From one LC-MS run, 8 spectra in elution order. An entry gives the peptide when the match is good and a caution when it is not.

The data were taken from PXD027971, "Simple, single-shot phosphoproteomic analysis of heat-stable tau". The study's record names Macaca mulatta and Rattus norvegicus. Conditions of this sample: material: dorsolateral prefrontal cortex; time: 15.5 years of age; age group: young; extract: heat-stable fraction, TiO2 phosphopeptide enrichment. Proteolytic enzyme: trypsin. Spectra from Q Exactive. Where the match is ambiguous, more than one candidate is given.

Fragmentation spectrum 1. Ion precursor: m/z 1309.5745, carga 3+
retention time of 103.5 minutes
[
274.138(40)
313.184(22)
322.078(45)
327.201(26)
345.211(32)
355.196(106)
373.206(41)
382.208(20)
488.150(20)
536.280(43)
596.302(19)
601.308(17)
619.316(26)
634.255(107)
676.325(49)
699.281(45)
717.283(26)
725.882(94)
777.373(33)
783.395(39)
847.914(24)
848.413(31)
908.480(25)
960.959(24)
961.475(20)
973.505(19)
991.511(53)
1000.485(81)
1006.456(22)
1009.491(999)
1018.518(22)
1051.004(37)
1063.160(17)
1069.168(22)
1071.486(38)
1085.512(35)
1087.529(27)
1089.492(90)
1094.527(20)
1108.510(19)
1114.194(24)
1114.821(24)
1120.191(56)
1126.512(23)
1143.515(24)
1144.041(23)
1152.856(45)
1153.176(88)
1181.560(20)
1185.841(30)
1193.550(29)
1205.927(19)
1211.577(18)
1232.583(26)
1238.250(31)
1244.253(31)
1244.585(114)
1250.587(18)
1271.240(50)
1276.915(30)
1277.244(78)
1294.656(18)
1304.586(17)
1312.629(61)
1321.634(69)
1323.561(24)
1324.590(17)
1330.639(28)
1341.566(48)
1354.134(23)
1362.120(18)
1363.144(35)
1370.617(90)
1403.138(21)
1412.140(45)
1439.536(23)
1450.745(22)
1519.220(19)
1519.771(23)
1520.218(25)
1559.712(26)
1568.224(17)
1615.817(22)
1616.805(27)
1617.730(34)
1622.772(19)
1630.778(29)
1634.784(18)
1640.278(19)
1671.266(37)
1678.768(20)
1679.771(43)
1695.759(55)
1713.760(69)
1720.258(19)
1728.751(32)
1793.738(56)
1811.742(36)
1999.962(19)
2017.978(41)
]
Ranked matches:
* ATTVPGS[Phospho]PSKT[Phospho]PEEVST[Phospho]PPEEDRLYLQTPTSSER | 0.95
Intensity explained: 57%
Assigned peaks: 274.138 -> b(3)+ | 313.184 -> int PSK | 322.078 -> int PGS[Phospho] | 345.211 -> a(4)+ | 355.196 -> b(4)-H2O+ | 373.206 -> b(4)+ | 596.302 -> b(7)-H3PO4+ | 634.255 -> b(12)-NH3++ | 676.325 -> y(6)+ | 725.882 -> y(12)++ | 777.373 -> y(7)+ | 783.395 -> y(13)++ | 847.914 -> y(14)++ | 848.413 -> y(14)++ M+1 | 908.480 -> b(10)-H3PO4+ | 960.959 -> y(16)++ | 1000.485 -> y(17)-H2O++ | 1006.456 -> b(10)+ | 1009.491 -> y(17)++ | 1018.518 -> y(9)+ | 1051.004 -> y(18)-H3PO4++ | 1089.492 -> b(11)-H3PO4+ | 1094.527 -> y(19)-H3PO4++ | 1143.515 -> y(19)++ | 1144.041 -> y(20)-H3PO4++ | 1181.560 -> y(10)+ | 1276.915 -> precursor-H3PO4+++ | 1277.244 -> precursor-H3PO4+++ M+1 | 1294.656 -> y(11)+ | 1321.634 -> y(23)-H3PO4++ | 1324.590 -> b(24)-H3PO4++ | 1362.120 -> y(23)-NH3++ | 1370.617 -> y(23)++ | 1412.140 -> y(24)-H3PO4++ | 1450.745 -> y(12)+ | 1568.224 -> y(27)-H3PO4++ | 1728.751 -> y(30)-H3PO4++ | 1811.742 -> b(17)-H3PO4+ | 1999.962 -> y(17)-H2O+ | 2017.978 -> y(17)+

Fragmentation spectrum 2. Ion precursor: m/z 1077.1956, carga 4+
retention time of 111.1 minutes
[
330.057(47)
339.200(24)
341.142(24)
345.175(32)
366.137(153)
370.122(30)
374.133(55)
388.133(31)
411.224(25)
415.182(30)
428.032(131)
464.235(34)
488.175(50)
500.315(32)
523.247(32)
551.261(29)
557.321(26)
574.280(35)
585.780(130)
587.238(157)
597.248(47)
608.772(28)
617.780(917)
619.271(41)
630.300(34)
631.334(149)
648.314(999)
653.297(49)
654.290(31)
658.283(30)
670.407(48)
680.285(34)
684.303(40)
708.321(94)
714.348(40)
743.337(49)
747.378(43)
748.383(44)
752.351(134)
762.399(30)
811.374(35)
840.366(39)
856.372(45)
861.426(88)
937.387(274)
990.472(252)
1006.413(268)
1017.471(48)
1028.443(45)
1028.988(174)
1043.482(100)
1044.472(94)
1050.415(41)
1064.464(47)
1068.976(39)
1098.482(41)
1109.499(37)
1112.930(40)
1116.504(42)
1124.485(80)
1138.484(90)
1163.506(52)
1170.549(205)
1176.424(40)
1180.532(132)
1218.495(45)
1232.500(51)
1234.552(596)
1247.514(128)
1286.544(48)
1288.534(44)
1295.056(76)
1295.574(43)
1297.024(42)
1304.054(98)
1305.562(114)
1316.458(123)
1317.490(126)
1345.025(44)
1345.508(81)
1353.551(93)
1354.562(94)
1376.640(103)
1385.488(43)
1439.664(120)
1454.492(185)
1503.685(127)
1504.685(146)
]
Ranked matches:
* SVYSDRGGDS[Phospho]PDS[Phospho]S[Phospho]PEEQKSVIEIPTAPM[Oxidation]ENVPSTESK | 0.45
* SVYSDRGGDS[Phospho]PDSS[Phospho]PEEQKS[Phospho]VIEIPTAPM[Oxidation]ENVPSTESK | 0.25
* SVYSDRGGDS[Phospho]PDS[Phospho]SPEEQKS[Phospho]VIEIPTAPM[Oxidation]ENVPSTESK | 0.10
* SVYSDRGGDS[Phospho]PDS[Phospho]S[Phospho]PEEQKSVIEIPTAP[Oxidation]MENVPSTESK | 0.10
Assigned peaks for the first candidate: 345.175 -> y(3)-H2O+ | 374.133 -> int PM[Oxidation]E | 415.182 -> int PSTE | 464.235 -> y(4)+ | 488.175 -> int PM[Oxidation]EN | 551.261 -> y(5)+ | 585.780 -> y(11)-CH4SO++ | 608.772 -> y(11)-H2O++ | 617.780 -> y(11)++ | 630.300 -> y(6)-H2O+ | 648.314 -> y(6)+ | 653.297 -> y(12)++ | 708.321 -> b(6)+ | 743.337 -> y(14)-H2O++ | 747.378 -> y(7)+ | 752.351 -> y(14)++ | 861.426 -> y(8)+ | 937.387 -> b(9)+ | 990.472 -> y(9)+ | 1006.413 -> b(10)-H3PO4+ | 1170.549 -> y(11)-CH4SO+ | 1218.495 -> b(12)-H3PO4+ | 1234.552 -> y(11)+ | 1305.562 -> y(12)+ | 1316.458 -> b(12)+ | 1345.508 -> b(23)++ | 1385.488 -> b(13)-H3PO4+ | 1503.685 -> y(14)+ | 1504.685 -> y(14)+ M+1

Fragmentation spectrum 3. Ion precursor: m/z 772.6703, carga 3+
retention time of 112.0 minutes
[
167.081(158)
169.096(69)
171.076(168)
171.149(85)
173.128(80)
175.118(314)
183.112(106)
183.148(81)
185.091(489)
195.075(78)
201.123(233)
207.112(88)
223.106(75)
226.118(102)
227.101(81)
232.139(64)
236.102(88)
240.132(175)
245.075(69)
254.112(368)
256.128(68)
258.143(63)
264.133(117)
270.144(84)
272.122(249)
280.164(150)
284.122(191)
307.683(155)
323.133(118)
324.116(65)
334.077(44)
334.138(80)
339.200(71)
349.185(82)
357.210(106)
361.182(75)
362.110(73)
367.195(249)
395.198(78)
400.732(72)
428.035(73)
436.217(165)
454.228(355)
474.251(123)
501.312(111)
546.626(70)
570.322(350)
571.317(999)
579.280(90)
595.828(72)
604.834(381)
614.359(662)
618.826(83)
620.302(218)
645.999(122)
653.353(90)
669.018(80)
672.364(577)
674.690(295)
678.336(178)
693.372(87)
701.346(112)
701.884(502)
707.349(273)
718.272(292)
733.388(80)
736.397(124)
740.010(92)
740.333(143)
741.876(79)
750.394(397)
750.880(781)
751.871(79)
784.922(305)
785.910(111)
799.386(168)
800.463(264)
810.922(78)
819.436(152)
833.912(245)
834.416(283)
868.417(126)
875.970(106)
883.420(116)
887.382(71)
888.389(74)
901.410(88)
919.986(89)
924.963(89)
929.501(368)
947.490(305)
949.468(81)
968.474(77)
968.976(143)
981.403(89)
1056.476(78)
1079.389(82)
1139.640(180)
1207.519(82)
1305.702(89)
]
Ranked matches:
* SPSLS[Phospho]PS[Phospho]PPS[Phospho]PIEKTPLGER | 0.45
* SPSLS[Phospho]PS[Phospho]PPS[Phospho]PLEKTPLGER | 0.45
Assigned peaks for the first candidate: 167.081 -> b(2)-H2O+ | 173.128 -> int SL-CO | 175.118 -> y(1)+ | 183.112 -> int SL-H2O | 185.091 -> b(2)+ | 201.123 -> int SL | 240.132 -> int EK-H2O | 254.112 -> b(3)-H2O+ | 258.143 -> int EK | 272.122 -> b(3)+ | 361.182 -> y(3)+ | 362.110 -> int PS[Phospho]P | 367.195 -> b(4)-H2O+ | 400.732 -> y(7)++ | 454.228 -> b(5)-H3PO4+ | 570.322 -> y(10)++ | 571.317 -> y(5)+ | 604.834 -> y(11)-H3PO4++ | 653.353 -> y(12)-H3PO4++ | 672.364 -> y(6)+ | 701.884 -> y(13)-H3PO4++ | 718.272 -> b(7)-H3PO4+ | 740.010 -> precursor-H3PO4+++ | 750.880 -> y(13)++ | 800.463 -> y(7)+ | 833.912 -> y(15)-H3PO4++ | 834.416 -> y(15)-H3PO4++ M+1 | 929.501 -> y(8)+ | 1079.389 -> b(10)-H3PO4+ | 1139.640 -> y(10)+ | 1305.702 -> y(12)-H3PO4+

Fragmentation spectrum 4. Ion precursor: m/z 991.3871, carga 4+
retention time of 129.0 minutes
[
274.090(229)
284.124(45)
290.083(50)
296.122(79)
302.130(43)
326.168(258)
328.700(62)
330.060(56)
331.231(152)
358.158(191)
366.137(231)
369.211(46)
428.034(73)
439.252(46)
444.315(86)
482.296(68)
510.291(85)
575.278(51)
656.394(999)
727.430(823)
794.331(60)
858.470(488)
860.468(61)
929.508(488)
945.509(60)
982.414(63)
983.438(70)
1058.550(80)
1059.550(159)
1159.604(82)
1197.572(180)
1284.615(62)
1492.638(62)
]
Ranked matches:
* IDEPST[Phospho]PYHS[Phospho]M[Oxidation]MGDDEGAC[Carbamidomethyl]SDTETTEAMAPDILAK with an M+1 precursor | 0.10
* IDEPST[Phospho]PYHSM[Oxidation]MGDDEGAC[Carbamidomethyl]S[Phospho]DTETTEAMAPDILAK with an M+1 precursor | 0.10
* IDEPS[Phospho]T[Phospho]PYHSM[Oxidation]MGDDEGAC[Carbamidomethyl]SDTETTEAMAPDILAK with an M+1 precursor | 0.10
* IDEPS[Phospho]T[Phospho]PYHSMM[Oxidation]GDDEGAC[Carbamidomethyl]SDTETTEAMAPDILAK with an M+1 precursor | 0.05
* something else | 0.65
Assigned peaks for the first candidate: 284.124 -> int APD | 302.130 -> int TEA | 326.168 -> int PDI | 328.700 -> y(6)++ | 331.231 -> y(3)+ | 358.158 -> b(3)+ | 439.252 -> int PDIL | 444.315 -> y(4)+ | 510.291 -> int PDILA | 656.394 -> y(6)+ | 727.430 -> y(7)+ | 858.470 -> y(8)+ | 929.508 -> y(9)+ | 1058.550 -> y(10)+ | 1059.550 -> y(10)+ M+1 | 1159.604 -> y(11)+

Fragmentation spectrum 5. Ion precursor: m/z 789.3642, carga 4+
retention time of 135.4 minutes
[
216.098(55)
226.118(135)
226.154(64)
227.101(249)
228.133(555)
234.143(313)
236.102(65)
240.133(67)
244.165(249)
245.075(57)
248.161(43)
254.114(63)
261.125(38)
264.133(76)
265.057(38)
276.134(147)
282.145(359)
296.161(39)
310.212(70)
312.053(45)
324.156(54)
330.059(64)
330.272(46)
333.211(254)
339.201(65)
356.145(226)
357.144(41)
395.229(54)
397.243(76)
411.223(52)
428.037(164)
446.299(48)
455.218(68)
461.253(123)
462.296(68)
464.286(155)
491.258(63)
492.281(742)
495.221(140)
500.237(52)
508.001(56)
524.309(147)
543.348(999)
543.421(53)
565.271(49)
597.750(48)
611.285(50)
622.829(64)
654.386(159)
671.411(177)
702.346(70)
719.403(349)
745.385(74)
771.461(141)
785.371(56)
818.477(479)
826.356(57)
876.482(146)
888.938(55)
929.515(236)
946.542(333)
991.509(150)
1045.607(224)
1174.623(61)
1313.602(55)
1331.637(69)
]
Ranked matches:
* VQPPSPLPSSIDSNS[Phospho]S[Phospho]PEEVQFQPIVSK with an M+1 precursor | 0.15
* VQPPSPLPSSIDS[Phospho]NSS[Phospho]PEEVQFQPIVSK with an M+1 precursor | 0.15
* VQPPSPLPSS[Phospho]IDSNSS[Phospho]PEEVQFQPIVSK with an M+1 precursor | 0.10
* VQPPSPLPS[Phospho]SIDSNSS[Phospho]PEEVQFQPIVSK with an M+1 precursor | 0.10
* something else | 0.50
Assigned peaks for the first candidate: 226.118 -> int QP | 227.101 -> int PE | 228.133 -> b(2)+ | 234.143 -> y(2)+ | 264.133 -> int PPS-H2O | 265.057 -> int S[Phospho]P | 276.134 -> int QF | 282.145 -> int PPS | 310.212 -> int PIV | 333.211 -> y(3)+ | 339.201 -> int QPI | 356.145 -> int PEE | 395.229 -> int PSPL | 397.243 -> int PIVS | 446.299 -> y(4)+ | 491.258 -> b(5)-H2O+ | 492.281 -> int PPSPL | 500.237 -> int PSSID | 543.348 -> y(5)+ | 654.386 -> y(6)-NH3+ | 671.411 -> y(6)+ | 719.403 -> b(7)+ | 818.477 -> y(7)+ | 929.515 -> y(8)-NH3+ | 946.542 -> y(8)+ | 1045.607 -> y(9)+

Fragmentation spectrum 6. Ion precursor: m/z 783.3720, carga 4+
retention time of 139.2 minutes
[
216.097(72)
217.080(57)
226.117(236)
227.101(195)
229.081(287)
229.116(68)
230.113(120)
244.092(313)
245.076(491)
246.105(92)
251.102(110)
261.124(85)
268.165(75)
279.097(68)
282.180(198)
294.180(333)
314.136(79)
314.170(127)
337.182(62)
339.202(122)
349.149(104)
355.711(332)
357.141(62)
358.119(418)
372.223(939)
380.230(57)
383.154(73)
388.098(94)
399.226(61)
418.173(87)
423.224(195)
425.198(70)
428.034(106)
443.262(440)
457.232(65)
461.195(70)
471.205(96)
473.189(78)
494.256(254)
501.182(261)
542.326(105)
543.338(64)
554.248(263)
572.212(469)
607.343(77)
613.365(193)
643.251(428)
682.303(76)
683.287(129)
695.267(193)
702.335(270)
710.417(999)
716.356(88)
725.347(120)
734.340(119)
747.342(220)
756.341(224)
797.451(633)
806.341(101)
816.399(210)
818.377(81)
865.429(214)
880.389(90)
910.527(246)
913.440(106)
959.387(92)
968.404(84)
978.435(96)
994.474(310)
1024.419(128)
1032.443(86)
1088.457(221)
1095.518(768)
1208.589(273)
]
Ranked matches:
* NSFS[Phospho]FSDEKLN[Deamidated]SPTDSTPALLSPAVAPQK with an M+1 precursor | 0.25
* NSFSFSDEKLNS[Phospho]PTDSTPALLSPAVAPQK with an M+2 precursor | 0.25
* NSFS[Phospho]FSDEKLNSPTDSTPALLSPAVAPQK with an M+2 precursor | 0.15
* NSFSFS[Phospho]DEKLNSPTDSTPALLSPAVAPQK with an M+2 precursor | 0.10
* something else | 0.25
Assigned peaks for the first candidate: 268.165 -> int PAV | 282.180 -> int PAL | 314.136 -> int PTD | 339.202 -> int PAVA | 349.149 -> b(3)+ | 355.711 -> y(7)++ | 372.223 -> y(3)+ | 399.226 -> y(8)++ | 418.173 -> b(4)-H3PO4+ | 443.262 -> y(4)+ | 542.326 -> y(5)+ | 613.365 -> y(6)+ | 710.417 -> y(7)+ | 797.451 -> y(8)+ | 910.527 -> y(9)+ | 1024.419 -> b(9)-H3PO4+

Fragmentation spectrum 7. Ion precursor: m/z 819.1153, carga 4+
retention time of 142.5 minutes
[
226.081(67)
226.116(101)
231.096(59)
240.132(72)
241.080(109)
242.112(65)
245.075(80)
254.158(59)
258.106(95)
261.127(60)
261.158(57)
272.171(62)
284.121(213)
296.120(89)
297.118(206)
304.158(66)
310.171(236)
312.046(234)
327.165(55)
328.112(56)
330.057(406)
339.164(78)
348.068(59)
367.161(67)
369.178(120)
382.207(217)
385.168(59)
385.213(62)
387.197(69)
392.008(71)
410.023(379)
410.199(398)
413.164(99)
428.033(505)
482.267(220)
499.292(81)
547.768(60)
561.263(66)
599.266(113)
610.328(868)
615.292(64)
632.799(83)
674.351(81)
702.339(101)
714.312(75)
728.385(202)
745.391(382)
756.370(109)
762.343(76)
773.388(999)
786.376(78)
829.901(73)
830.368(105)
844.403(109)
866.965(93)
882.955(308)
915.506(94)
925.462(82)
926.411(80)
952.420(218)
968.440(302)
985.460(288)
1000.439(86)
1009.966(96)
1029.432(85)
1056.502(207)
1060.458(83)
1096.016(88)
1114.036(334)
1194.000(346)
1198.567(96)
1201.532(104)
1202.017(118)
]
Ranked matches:
* RPDIQYPDATDEDITSHVES[Phospho]EELNGAYK with an M+1 precursor | 0.45
* RPDIQYPDATDEDITS[Phospho]HVESEELNGAYK with an M+1 precursor | 0.20
* RPDIQYPDATDEDIT[Phospho]SHVESEELNGAYK with an M+1 precursor | 0.10
* RPDIQYPDAT[Phospho]DEDITSHVESEELN[Deamidated]GAYK | 0.05
* something else | 0.20
Taxon: Macaca mulatta
Assigned peaks for the first candidate: 254.158 -> b(2)+ | 284.121 -> int PDA | 310.171 -> y(2)+ | 385.168 -> int PDAT | 387.197 -> b(6)++ | 482.267 -> b(4)+ | 610.328 -> b(5)+ | 745.391 -> a(6)+ | 773.388 -> b(6)+ | 829.901 -> y(15)-H3PO4++ | 968.440 -> b(8)-NH3+ | 985.460 -> b(8)+ | 1056.502 -> b(9)+ | 1201.532 -> y(22)-H3PO4++

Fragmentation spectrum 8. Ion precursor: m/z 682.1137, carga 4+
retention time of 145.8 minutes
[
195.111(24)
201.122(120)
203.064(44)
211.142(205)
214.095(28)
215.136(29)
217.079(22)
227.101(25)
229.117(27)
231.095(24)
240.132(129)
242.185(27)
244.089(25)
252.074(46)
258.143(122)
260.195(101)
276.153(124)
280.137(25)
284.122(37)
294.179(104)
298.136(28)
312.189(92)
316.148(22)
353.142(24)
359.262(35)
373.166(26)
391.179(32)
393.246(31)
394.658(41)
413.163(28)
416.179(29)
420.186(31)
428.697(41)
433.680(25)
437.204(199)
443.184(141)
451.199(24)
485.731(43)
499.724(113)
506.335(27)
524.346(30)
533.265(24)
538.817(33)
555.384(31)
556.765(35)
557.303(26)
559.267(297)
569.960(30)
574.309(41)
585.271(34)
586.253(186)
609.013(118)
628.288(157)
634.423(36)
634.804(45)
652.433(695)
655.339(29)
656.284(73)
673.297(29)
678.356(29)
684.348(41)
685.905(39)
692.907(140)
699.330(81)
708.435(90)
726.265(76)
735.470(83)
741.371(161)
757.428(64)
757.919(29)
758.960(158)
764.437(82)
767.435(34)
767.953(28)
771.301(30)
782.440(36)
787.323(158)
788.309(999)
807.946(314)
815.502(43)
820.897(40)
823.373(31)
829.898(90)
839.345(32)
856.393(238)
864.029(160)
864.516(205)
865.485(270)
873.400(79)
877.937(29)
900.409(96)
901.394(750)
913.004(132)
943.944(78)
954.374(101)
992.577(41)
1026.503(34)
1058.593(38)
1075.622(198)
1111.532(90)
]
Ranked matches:
* SN[Deamidated]GREQDLPLTEAVRPKT[Phospho]PPVVIK | 0.90
Intensity explained: 53%
Taxon: Macaca mulatta
Assigned peaks: 195.111 -> int PP | 201.122 -> int DL-CO | 203.064 -> b(2)+ | 211.142 -> int LP | 215.136 -> int LT | 229.117 -> int DL | 231.095 -> int TE | 242.185 -> y(2)-H2O+ | 244.089 -> int QD | 260.195 -> y(2)+ | 294.179 -> int PPV | 312.189 -> int PLT | 359.262 -> y(3)+ | 393.246 -> int PPVV | 394.658 -> b(7)++ | 416.179 -> b(4)+ | 451.199 -> b(8)++ | 499.724 -> b(9)++ | 555.384 -> y(5)+ | 609.013 -> y(16)+++ | 652.433 -> y(6)+ | 673.297 -> b(6)+ | 692.907 -> y(12)++ | 708.435 -> y(13)-H3PO4++ | 735.470 -> y(7)-H3PO4+ | 757.428 -> y(13)++ | 758.960 -> y(14)-H3PO4++ | 788.309 -> b(7)+ | 807.946 -> y(14)++ | 815.502 -> y(15)-H3PO4++ | 864.029 -> y(16)-H3PO4++ | 873.400 -> a(8)+ | 901.394 -> b(8)+ | 913.004 -> y(16)++ | 1058.593 -> y(9)+ | 1111.532 -> b(10)+